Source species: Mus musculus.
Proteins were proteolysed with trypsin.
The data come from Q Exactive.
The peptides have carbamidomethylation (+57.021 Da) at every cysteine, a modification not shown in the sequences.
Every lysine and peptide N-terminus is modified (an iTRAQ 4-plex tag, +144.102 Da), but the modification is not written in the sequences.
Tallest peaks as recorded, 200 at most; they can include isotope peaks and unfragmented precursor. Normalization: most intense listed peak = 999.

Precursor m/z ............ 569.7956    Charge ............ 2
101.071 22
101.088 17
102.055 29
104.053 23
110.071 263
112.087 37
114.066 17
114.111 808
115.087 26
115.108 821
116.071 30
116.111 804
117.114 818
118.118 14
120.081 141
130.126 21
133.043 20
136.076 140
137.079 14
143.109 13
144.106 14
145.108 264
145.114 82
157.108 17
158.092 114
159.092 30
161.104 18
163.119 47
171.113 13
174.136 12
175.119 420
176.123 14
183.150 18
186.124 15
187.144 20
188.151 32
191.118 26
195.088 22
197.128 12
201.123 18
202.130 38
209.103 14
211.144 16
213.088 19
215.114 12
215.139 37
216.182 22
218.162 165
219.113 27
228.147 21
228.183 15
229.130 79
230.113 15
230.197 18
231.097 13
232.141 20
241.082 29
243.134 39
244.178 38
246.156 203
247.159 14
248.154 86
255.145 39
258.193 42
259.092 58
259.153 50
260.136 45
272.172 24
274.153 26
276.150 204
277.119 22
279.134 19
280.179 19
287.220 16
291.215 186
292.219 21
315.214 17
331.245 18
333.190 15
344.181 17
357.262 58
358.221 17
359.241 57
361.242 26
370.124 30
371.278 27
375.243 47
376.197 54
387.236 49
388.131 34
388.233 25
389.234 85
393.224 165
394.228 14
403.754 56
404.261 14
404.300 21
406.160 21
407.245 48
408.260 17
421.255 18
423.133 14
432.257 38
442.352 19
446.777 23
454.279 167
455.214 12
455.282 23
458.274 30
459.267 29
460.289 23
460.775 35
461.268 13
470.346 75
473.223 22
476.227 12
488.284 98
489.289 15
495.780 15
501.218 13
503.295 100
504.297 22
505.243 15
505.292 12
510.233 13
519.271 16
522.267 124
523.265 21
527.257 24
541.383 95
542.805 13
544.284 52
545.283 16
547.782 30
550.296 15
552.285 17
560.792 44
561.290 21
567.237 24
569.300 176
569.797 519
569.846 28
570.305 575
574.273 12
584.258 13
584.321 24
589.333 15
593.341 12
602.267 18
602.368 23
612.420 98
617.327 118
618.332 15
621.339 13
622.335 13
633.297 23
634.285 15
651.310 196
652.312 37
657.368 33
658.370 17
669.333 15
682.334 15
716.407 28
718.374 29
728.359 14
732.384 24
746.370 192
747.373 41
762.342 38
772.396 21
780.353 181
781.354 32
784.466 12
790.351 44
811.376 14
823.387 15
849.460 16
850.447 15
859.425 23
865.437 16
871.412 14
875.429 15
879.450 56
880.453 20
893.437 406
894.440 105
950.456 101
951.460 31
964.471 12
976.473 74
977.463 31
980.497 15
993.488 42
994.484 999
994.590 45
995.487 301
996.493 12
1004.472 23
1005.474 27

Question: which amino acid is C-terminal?
Arginine, symbol R.

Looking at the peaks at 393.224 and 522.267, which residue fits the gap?
Gap: 129.043 | Match: glutamate (E) | Residue mass: 129.043

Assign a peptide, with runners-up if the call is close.
TLEEEFAR
Confidence: confident, 99%
Could also be: none

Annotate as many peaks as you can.
175.119 = y1; 393.224 = y3; 522.267 = y4; 651.310 = y5; 780.353 = y6; 246.156 = b1; 359.241 = b2; 488.284 = b3; 617.327 = b4; 746.370 = b5; 893.437 = b6; 964.471 = b7; 157.108 = y1-H2O; 158.092 = y1-NH3; 228.147 = y2-H2O; 229.130 = y2-NH3; 376.197 = y3-NH3; 505.243 = y4-NH3; 633.297 = y5-H2O; 634.285 = y5-NH3; 762.342 = y6-H2O; 728.359 = b5-H2O; 875.429 = b6-H2O; 218.162 = a1; 331.245 = a2; 460.289 = a3; 589.333 = a4; 718.374 = a5; 865.437 = a6; 560.792 = prec-H2O++; 569.797 = prec++; 406.160 = internal EEF; 501.218 = internal LEEE; 102.055 = E immonium; 112.087 = R-NH3 immonium; 120.081 = F immonium; 145.108 = intact tag; 114.111 = reporter; 115.108 = reporter; 116.111 = reporter; 117.114 = reporter; 118.118 = reporter 13C; 176.123 = y1 13C; 247.159 = b1 13C; 394.228 = y3 13C; 489.289 = b3 13C; 561.290 = prec-H2O++ 13C; 618.332 = b4 13C; 652.312 = y5 13C; 747.373 = b5 13C; 781.354 = y6 13C; 894.440 = b6 13C